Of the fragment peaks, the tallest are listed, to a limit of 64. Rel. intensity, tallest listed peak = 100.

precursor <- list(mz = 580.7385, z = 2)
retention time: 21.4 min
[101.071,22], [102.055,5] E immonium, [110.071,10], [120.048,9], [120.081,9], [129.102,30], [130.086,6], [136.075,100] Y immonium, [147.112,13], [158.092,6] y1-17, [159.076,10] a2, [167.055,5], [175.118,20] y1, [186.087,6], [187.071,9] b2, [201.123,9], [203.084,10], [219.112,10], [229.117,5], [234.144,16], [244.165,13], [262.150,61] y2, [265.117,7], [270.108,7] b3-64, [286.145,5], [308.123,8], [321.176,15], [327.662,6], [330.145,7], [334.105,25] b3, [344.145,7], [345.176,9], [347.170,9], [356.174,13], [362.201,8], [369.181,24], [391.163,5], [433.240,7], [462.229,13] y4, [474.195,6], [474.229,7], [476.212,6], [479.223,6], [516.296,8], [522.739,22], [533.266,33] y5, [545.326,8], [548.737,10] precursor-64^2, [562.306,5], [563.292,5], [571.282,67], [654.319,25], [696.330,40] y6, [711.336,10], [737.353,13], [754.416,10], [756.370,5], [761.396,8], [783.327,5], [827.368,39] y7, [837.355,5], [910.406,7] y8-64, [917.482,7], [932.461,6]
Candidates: {"DAM(ox)MYAAESR": "99%"}
Chemical formula: C46H73N13O18S2
Protein match: Clathrin heavy chain (LOC116303332, A0A6P8IR16)
Neutral mass: 1159.462 Da
Order not shown by the fragments: D1-A2, A7-E8

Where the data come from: The sample originates from Actinia fragacea. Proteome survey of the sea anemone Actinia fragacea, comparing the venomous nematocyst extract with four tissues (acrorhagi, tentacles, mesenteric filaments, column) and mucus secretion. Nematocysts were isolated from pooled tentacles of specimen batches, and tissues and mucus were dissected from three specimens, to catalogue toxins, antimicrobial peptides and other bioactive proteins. Digestion was done with trypsin. Tandem mass spectra were obtained on Q Exactive HF.